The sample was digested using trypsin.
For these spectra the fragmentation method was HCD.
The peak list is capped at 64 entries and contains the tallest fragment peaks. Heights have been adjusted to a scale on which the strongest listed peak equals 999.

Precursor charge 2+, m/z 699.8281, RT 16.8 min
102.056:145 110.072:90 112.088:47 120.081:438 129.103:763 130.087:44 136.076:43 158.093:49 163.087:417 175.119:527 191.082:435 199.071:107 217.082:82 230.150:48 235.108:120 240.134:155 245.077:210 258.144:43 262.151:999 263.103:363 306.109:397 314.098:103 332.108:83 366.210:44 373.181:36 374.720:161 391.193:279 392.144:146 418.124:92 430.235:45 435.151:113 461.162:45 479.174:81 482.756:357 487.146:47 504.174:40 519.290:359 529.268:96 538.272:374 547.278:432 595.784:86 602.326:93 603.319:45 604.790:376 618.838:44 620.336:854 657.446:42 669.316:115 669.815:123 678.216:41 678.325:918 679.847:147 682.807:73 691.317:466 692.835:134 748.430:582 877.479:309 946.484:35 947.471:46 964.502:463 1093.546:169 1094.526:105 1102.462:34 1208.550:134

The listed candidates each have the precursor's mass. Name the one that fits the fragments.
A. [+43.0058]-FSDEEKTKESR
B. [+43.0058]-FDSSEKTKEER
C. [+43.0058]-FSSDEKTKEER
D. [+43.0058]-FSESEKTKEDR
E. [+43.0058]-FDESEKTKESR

It's E: [+43.0058]-FDESEKTKESR. Matched b and y ion counts: 10 for A, 6 for B, 3 for C, 4 for D and 16 for E.

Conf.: almost certain, 99%
What each peak is: 102.056 [Imm-E]; 112.088 [Imm-R-NH3]; 120.081 [Imm-F]; 158.093 [y1-NH3]; 163.087 [a1]; 175.119 [y1]; 191.082 [b1]; 199.071 [internal ES-H2O]; 217.082 [internal ES]; 230.150 [internal KT]; 240.134 [internal EK-H2O]; 245.077 [internal DE]; 258.144 [internal EK]; 262.151 [y2]; 306.109 [b2]; 314.098 [internal DES-H2O]; 332.108 [internal DES]; 366.210 [y6-NH3++]; 373.181 [y3-H2O]; 374.720 [y6++]; 391.193 [y3]; 430.235 [y7-H2O++]; 435.151 [b3]; 482.756 [y8++]; 504.174 [b4-H2O]; 519.290 [y4]; 538.272 [y9-H2O++]; 547.278 [y9++]; 595.784 [y10-H2O++]; 602.326 [y5-H2O]; 604.790 [y10++]; 620.336 [y5]; 691.317 [prec-NH3++]; 748.430 [y6]; 877.479 [y7]; 947.471 [y8-NH3]; 964.502 [y8]; 1093.546 [y9]